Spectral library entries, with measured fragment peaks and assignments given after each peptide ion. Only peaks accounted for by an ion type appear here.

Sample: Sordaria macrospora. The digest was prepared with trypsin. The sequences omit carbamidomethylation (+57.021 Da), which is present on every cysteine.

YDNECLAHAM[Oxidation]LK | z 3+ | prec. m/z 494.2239
110.071 40 = immonium H
130.086 32 = y1-NH3+
133.043 40 = immonium C(cam)
136.076 999 = immonium Y
147.113 72 = y1+
216.097 26 = int NE-CO
230.076 58 = int DN
244.093 29 = int NE
251.103 127 = a2+
260.196 35 = y2+
279.098 76 = b2+
308.168 31 = y5++
343.687 28 = y6++
359.119 51 = int DNE
404.123 35 = int NEC
407.232 30 = y3+
414.268 37 = y4-CH4SO+
478.269 94 = y4+
535.760 51 = y9-H2O++
551.333 53 = y5-CH4SO+
601.784 59 = y10++
615.325 143 = y5+
622.368 101 = y6-CH4SO+
650.786 25 = y11-NH3++
686.364 145 = y6+
735.453 57 = y7-CH4SO+
799.446 65 = y7+
895.483 61 = y8-CH4SO+
959.482 150 = y8+
1088.517 45 = y9+
1138.562 51 = y10-CH4SO+
1253.596 73 = y11-CH4SO+
1317.596 132 = y11+
Probability correct: 0.99

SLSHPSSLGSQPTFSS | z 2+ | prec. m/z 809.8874
171.112 101 = int LG
173.129 48 = a2+
181.097 234 = int PT-H2O
193.082 73 = y2+
199.107 136 = int PT
207.113 61 = int FS-CO
235.107 150 = int FS
322.139 25 = y3-H2O+
328.165 138 = int PTF-H2O
340.151 71 = y3+
346.176 76 = int PTF
397.220 45 = a4+
407.203 54 = b4-H2O+
425.212 124 = b4+
433.209 116 = int PTFS
520.242 88 = y5-H2O+
532.260 60 = b11-H2O++
538.250 479 = y5+
541.268 24 = b11++
609.299 41 = b6+
631.316 36 = b13-H2O++
648.305 53 = y6-H2O+
657.320 105 = y13-H2O++
678.320 51 = b7-H2O+
696.328 53 = b7+
791.405 125 = b8-H2O+
848.421 21 = b9-H2O+
866.441 198 = b9+
935.451 111 = b10-H2O+
953.465 168 = b10+
1053.536 97 = a11+
1063.515 438 = b11-H2O+
1081.528 999 = b11+
1261.611 135 = b13-H2O+
1279.642 101 = b13+
Probability correct: 0.99